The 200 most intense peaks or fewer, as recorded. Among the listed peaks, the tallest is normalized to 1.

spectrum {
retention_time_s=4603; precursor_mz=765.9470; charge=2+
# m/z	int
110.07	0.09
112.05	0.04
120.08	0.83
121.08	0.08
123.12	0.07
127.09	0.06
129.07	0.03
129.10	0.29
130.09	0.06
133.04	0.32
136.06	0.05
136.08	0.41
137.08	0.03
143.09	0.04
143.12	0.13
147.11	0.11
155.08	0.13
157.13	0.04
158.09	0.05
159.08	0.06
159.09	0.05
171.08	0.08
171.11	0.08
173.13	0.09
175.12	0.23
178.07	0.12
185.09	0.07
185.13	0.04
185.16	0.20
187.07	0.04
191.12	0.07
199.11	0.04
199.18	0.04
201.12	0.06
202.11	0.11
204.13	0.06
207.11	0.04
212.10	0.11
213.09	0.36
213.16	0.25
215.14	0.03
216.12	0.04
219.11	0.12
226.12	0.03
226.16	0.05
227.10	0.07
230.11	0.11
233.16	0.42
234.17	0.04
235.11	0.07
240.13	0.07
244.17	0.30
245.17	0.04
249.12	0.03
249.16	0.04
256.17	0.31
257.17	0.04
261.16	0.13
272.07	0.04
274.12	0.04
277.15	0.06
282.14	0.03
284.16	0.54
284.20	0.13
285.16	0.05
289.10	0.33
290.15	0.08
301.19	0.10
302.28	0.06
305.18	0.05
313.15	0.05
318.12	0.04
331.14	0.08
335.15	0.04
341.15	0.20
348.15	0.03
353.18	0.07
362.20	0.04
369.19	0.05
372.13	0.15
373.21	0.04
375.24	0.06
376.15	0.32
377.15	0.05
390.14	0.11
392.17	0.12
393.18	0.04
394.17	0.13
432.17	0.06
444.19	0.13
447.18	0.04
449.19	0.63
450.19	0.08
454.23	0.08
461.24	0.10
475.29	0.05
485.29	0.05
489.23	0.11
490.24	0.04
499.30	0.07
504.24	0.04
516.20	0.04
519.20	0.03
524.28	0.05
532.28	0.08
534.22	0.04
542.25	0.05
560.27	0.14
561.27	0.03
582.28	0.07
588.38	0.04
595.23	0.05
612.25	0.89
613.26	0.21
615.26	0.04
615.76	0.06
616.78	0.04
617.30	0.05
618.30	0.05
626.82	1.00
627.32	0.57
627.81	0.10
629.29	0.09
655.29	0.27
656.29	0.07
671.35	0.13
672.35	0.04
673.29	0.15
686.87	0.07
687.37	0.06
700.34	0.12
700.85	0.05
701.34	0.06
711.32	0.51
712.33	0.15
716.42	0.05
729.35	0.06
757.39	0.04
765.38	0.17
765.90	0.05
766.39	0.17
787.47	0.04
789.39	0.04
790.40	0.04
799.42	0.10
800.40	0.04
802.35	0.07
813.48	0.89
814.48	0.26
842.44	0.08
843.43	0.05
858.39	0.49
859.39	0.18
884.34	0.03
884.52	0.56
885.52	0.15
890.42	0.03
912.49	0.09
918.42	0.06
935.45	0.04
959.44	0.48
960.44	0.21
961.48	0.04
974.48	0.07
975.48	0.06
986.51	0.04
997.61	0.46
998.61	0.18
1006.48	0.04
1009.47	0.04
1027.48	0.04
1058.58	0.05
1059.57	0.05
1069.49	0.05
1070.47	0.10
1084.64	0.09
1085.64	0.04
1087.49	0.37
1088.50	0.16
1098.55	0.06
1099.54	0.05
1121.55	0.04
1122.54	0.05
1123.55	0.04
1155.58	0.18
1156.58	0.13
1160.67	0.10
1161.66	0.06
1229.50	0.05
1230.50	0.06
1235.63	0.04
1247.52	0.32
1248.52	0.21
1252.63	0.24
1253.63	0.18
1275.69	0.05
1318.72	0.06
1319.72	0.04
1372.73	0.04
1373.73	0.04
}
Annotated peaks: y1 +K at 147.11 | y2 +G at 204.13 | y3 +T at 305.18 | y6 +GLL at 588.38 | y7 +Q at 716.42 | y8 +A at 787.47 | y10 +PL at 997.61 | y10 2+ at 499.30 | y11 +S at 1084.64 | y13 +AY at 1318.72 | b2 +VL at 213.16 | b3 +A at 284.20 | y1-H2O at 129.10 | y1-NH3 at 130.09 | a2 at 185.16 | imm Y at 136.08 | imm Y M+1 at 137.08 | y10 M+1 at 998.61 | y11 M+1 at 1085.64 | y13 M+1 at 1319.72
Top candidate: VLAYSPLAQGLLTGK [0.90]
Theoretical neutral mass: 1529.8817 Da | Protein match: Aldo/keto reductase family protein (Esi_0182_0018, D8LGX8) | Location: 247-261 | Protein's organism: Ectocarpus siliculosus | Neutral mass: 1529.879 Da

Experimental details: The sample was sourced from Ectocarpus siliculosus. The study surveys histone post-translational modifications in the brown alga Ectocarpus by mass spectrometry of gel-purified histones. It combines this census with ChIP-seq and RNA-seq of sporophyte and gametophyte generations to relate histone marks to generation-biased gene expression. The deposited runs are identification runs. Sample details: strain: Ec32; material: histones from isolated nuclei; extract: acid-extracted histones, SDS-PAGE gel band, protease digest. Protein cleavage by trypsin. Instrument = Q Exactive HF-X; fragmentation = HCD.